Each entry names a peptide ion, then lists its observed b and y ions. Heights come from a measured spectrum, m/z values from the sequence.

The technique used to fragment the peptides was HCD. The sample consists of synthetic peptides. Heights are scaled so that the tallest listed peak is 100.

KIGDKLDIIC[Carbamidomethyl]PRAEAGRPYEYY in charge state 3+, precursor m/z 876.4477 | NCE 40
182.081	26	y1
242.186	17	b2
299.208	9	b3
345.145	19	y2
414.235	51	b4
542.330	6	b5
736.352	24	y12++
740.919	6	b13++
770.441	10	b7
816.367	13	y13++
872.909	19	y14++
883.525	7	b8
929.451	100	y15++
947.426	6	y7
986.965	57	y16++
1018.463	23	y8
1043.507	33	y17++
1107.554	42	y18++
1147.505	11	y9
1193.578	33	y20++
1218.543	17	y10
1223.631	6	b21++

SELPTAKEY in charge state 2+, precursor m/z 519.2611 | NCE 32
182.081	9	y1
217.082	100	b2
306.155	1	y5++
311.124	1	y2
330.166	8	b3
354.682	37	y6++
364.203	1	b7++
411.224	5	y7++
427.219	1	b4
439.219	12	y3
510.256	13	y4
599.304	1	b6
611.304	11	y5
708.356	62	y6
727.398	2	b7
821.440	9	y7
856.441	3	b8

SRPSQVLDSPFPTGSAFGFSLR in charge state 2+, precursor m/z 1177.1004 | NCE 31
175.119	12	y1
244.140	9	b2
288.203	1	y2
375.235	2	y3
556.284	2	b5
579.325	2	y5
655.352	2	b6
726.393	2	y6
768.436	4	b7
797.430	2	y7
883.463	100	b8
884.462	23	y8
916.452	1	b18++
941.484	3	y9
970.495	5	b9
1055.534	4	y20++
1133.584	1	y21++
1139.584	7	y11
1214.616	7	b11
1286.653	2	y12
1383.706	10	y13
1412.717	2	b13
1470.738	72	y14
1585.765	6	y15
1627.807	1	b16
1698.849	3	y16
1774.876	2	b17
1797.917	1	y17

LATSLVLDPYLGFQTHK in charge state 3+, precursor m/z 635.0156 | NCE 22
147.113	2	y1
185.128	53	b2
286.176	17	b3
359.188	1	y6++
373.208	6	b4
385.219	1	y3
415.730	4	y7++
486.292	12	b5
513.278	2	y4
545.788	31	y9++
585.361	9	b6
603.301	25	y10++
659.843	54	y11++
660.346	43	y5
698.445	2	b7
709.377	94	y12++
717.368	15	y6
765.919	41	y13++
809.435	45	y14++
813.472	2	b8
830.452	6	y7
859.959	100	y15++
895.478	21	y16++
993.515	1	y8
1073.588	1	b10
1090.568	12	y9
1205.595	4	y10
1318.679	3	y11